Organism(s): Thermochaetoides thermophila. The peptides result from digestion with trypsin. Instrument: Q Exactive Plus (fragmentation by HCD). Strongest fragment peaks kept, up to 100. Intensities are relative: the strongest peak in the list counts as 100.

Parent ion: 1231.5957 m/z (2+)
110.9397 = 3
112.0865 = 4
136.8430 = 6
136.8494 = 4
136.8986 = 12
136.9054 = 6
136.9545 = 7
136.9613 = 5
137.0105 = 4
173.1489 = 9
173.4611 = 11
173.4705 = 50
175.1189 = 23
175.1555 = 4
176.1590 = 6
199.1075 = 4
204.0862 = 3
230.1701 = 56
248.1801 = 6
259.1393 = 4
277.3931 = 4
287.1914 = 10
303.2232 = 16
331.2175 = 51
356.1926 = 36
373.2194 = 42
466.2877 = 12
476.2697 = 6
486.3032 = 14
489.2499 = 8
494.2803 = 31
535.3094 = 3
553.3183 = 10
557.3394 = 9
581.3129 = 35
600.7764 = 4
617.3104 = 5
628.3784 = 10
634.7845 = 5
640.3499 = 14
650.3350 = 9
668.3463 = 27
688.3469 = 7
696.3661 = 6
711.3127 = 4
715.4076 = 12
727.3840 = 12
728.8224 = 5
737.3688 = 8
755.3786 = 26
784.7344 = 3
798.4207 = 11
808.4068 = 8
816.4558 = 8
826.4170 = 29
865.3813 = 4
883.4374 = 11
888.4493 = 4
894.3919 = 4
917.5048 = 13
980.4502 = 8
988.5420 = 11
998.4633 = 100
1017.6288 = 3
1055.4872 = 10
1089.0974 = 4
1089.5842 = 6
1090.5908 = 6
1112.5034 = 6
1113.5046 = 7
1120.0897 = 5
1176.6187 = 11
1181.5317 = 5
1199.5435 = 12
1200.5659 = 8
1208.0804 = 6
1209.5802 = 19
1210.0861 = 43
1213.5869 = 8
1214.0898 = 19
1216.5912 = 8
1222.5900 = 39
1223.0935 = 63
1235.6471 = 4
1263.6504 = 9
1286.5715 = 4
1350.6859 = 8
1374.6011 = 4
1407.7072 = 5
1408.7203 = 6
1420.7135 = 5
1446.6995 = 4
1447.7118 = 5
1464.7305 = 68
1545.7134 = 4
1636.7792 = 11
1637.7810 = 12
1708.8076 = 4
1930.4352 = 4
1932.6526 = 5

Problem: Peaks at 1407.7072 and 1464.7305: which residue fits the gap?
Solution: Delta = 57.0233; match: glycine (G) (residue mass 57.0215).

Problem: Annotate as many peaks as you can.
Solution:
y1: 175.1189
y3: 373.2194
y4: 486.3032
y5: 557.3394
y6: 628.3784
y7: 715.4076
y8: 816.4558
y9: 917.5048
y10: 988.5420
y11: 1089.5842
y12: 1176.6187
y13: 1263.6504
y14: 1350.6859
y15: 1407.7072
y16: 1464.7305
y18: 1636.7792
b1: 331.2175
b2: 494.2803
b3: 581.3129
b4: 668.3463
b5: 755.3786
b6: 826.4170
b7: 883.4374
b8: 998.4633
b9: 1055.4872
b10: 1112.5034
b11: 1199.5435
b12: 1286.5715
y2-NH3: 259.1393
y3-NH3: 356.1926
y16-NH3: 1447.7118
b2-H2O: 476.2697
b4-H2O: 650.3350
b5-H2O: 737.3688
b6-H2O: 808.4068
b8-H2O: 980.4502
b11-H2O: 1181.5317
a1: 303.2232
a2: 466.2877
a3: 553.3183
a4: 640.3499
a5: 727.3840
a6: 798.4207
precursor-H2O(2+): 1222.5900
precursor-NH3(2+): 1223.0935
int(PT): 199.1075
immonium R-NH3: 112.0865
tag ion: 230.1701
y11 iso1: 1090.5908
b10 iso1: 1113.5046
y15 iso1: 1408.7203
y18 iso1: 1637.7810

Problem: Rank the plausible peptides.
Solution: [+229.1629]-TYSSSAGDGGSSSTATTSAALPTR (firm, 99%)

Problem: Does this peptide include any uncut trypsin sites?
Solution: No, none.

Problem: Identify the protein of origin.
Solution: Type 2C protein phosphatase-like protein (CTHT_0005940, G0RY99, Chaetomium thermophilum), residues 122 to 145.

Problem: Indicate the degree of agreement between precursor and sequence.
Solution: Taking 1231.5958 as the calculated m/z, the error equals -0.1 ppm.

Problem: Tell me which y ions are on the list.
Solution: y1, y3, y4, y5, y6, y7, y8, y9, y10, y11, y12, y13, y14, y15, y16 and y18.